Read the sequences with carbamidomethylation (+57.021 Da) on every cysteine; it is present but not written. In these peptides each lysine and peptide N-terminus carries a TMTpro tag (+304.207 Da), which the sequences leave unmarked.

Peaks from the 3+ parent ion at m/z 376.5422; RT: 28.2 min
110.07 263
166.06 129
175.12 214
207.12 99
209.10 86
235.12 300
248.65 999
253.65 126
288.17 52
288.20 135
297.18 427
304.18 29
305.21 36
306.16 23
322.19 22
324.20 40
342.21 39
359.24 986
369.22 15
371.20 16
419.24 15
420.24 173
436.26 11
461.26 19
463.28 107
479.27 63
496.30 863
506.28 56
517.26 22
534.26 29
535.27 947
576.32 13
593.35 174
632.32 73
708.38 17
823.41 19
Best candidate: DDPHALR
Estimated confidence: almost certain, 99%
Error: -0.7 ppm
Cleavages seen: 6 of 6
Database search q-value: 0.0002
Order not shown by the fragments: none
Peak assignments: Imm-H (110.07), y1 (175.12), int(PH-CO) (207.12), int(HA) (209.10), int(PH) (235.12), y4(2+) (248.65), y2 (288.20), y5(2+) (297.18), cleaved tag (305.21), int(PHA) (306.16), int(HAL) (322.19), y3-NH3 (342.21), y3 (359.24), int(PHAL) (419.24), b1 (420.24), y4-NH3 (479.27), y4 (496.30), b2-H2O (517.26), b2 (535.27), y5-NH3 (576.32), y5 (593.35), b3 (632.32), y6 (708.38)

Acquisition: The peptides come from proteins digested with trypsin. Acquisition instrument: Orbitrap Fusion Lumos.